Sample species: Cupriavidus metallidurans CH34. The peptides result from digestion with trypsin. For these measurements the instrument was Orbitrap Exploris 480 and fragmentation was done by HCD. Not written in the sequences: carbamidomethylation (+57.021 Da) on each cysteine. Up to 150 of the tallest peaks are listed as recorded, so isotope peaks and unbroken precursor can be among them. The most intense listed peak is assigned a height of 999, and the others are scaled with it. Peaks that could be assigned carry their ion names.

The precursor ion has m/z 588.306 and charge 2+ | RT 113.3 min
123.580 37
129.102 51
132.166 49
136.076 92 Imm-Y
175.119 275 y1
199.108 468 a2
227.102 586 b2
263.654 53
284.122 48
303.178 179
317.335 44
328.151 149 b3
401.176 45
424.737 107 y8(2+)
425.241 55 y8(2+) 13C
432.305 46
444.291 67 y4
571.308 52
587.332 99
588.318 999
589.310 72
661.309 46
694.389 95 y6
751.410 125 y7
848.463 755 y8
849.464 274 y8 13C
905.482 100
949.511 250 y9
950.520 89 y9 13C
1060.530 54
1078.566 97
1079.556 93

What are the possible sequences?
PETPGSYGVLR 99%

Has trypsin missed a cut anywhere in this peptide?
No missed sites.

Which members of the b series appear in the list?
b2 and b3.

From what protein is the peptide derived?
UDP-N-acetylmuramoylalanine--D-glutamate ligase (murD, Q1LIM4), residues 261 to 271.

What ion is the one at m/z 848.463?
The peak at m/z 848.463 comes from y8, that is, the last 8 residues (PGSYGVLR), charge 1+.